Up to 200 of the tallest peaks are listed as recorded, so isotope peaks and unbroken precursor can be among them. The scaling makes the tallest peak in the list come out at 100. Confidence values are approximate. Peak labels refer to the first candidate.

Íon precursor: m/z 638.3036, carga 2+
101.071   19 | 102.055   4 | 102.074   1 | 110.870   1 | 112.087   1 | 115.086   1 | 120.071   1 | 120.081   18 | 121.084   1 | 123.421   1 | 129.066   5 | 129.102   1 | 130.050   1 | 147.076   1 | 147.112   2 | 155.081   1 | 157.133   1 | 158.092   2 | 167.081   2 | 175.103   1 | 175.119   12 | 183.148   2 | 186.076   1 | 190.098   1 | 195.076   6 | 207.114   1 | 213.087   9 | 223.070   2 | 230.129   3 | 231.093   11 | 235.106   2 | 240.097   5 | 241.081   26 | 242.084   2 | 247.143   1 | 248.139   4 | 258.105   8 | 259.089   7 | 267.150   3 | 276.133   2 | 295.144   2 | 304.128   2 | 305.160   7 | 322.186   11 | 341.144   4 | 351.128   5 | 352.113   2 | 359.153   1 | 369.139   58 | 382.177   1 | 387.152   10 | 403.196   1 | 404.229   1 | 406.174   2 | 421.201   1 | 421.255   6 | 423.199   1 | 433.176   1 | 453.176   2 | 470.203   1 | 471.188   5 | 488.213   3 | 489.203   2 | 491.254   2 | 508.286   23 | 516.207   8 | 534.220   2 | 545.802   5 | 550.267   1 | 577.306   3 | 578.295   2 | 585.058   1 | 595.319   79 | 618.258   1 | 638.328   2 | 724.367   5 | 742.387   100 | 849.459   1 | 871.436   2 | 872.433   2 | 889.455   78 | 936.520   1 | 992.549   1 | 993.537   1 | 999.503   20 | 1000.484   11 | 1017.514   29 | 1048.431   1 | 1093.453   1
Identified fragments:
  175.119 y1
  322.186 y2
  421.255 y3
  508.286 y4
  595.319 y5
  742.387 y6
  889.455 y7
  1017.514 y8
  259.089 b2
  387.152 b3
  534.220 b4
  158.092 y1-NH3
  305.160 y2-NH3
  404.229 y3-NH3
  577.306 y5-H2O
  578.295 y5-NH3
  872.433 y7-NH3
  999.503 y8-H2O
  1000.484 y8-NH3
  241.081 b2-H2O
  369.139 b3-H2O
  516.207 b4-H2O
  102.055 a1
  359.153 a3
  207.114 int FS-CO
  235.106 int FS
  240.097 int EQ-H2O
  247.143 int VF
  248.139 int QF-CO
  258.105 int EQ
  267.150 int FF-CO
  276.133 int QF
  295.144 int FF
  382.177 int FFS
  423.199 int QFF
  101.071 immonium Q
  112.087 immonium R-NH3
  120.081 immonium F
  102.074 immonium Q isotope
  121.084 immonium F isotope
  242.084 b2-H2O isotope
Best match: EEQFFSSVFR
Probability: 99%
Elemental formula: C59H82N14O18; Theoretical neutral mass: 1274.5932 Da; Bonds covered: 8 of 9; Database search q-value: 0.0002; Measured neutral mass: 1274.593 Da; Residues the ladder does not order: none

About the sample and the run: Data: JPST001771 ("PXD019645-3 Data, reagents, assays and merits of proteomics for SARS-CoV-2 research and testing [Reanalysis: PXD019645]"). Experimental condition: material: cells. Protease for the digest: trypsin. Recorded on Orbitrap Fusion Lumos.